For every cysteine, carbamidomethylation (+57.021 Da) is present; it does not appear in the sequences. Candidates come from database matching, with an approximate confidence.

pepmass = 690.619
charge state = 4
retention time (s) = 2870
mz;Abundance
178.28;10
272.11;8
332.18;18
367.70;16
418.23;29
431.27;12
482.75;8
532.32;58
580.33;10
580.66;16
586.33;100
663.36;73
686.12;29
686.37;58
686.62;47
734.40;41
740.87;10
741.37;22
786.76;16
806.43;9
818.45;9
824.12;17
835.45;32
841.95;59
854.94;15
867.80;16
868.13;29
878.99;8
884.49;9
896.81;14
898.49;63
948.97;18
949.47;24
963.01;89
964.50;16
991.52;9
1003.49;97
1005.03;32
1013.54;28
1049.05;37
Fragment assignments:
mz,ion
431.27,y3
532.32,y4
663.36,y5
332.18,y5++
734.40,y6
367.70,y6++
835.45,y7
418.23,y7++
482.75,y8++
878.99,y15++
586.33,y15+++
824.12,y21+++
867.80,y22+++
896.81,y23+++
1003.49,b9
806.43,b14++
841.95,b15++
898.49,b16++
963.01,b17++
1013.54,b18++
1049.05,b19++
272.11,b3-H2O
741.37,b13-NH3++
1005.03,b18-NH3++
686.12,precursor-H2O++++
686.37,precursor-NH3++++
686.62,precursor-NH3++++ M+1
868.13,y22+++ M+1
Putative IDs:
1. ASMLDITRDPLREIALETAMTQRK - almost certain
Chemical formula: C116H203N35O38S2; Share of listed intensity explained: 87%; Bond coverage: 12 of 23; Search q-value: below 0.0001; Source protein: Tyrosine-protein phosphatase non-receptor type 13 (PTPN13, Q12923); Residues: 511-534; Species: Homo sapiens; Observed mass: 2758.447 Da; Stretches of unproven order: L4-D9, P10-I14, Q22-K24

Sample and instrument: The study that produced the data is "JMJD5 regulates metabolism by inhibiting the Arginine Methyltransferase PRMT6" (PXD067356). Organisms in this study: Homo sapiens and Mus musculus. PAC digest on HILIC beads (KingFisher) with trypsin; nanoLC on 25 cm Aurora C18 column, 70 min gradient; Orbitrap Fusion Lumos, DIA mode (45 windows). Sample conditions: genotype: JMJD5 catalytically dead mutant. Proteins were proteolysed with trypsin. The instrument in this experiment was Orbitrap Fusion Lumos; ions were fragmented by HCD.